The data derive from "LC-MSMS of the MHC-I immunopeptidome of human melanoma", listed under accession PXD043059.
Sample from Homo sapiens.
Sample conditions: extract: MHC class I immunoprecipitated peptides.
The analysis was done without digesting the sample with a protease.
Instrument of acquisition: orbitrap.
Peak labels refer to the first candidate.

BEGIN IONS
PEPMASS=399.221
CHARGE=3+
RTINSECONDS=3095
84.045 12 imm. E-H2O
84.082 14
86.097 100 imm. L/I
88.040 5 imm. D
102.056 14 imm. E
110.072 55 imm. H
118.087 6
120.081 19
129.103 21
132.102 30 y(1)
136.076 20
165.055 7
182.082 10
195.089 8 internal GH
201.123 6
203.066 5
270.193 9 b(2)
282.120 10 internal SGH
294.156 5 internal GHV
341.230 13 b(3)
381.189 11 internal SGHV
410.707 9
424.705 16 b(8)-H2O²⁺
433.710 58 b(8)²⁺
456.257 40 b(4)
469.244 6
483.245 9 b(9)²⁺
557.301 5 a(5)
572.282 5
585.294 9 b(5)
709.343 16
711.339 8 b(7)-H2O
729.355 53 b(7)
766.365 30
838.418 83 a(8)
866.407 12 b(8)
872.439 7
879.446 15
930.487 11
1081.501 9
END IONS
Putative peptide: RLADESGHVVL
Est. probability: 0.99
Not ruled out: n/a
Elemental formula: C51H86N16O17 | Intensity explained: 72% | Backbone bonds with an ion: 8 of 10 | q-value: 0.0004 | Protein: Erythropoietin receptor (EPOR, P19235) | Organism: Homo sapiens | Precursor neutral mass: 1194.641 Da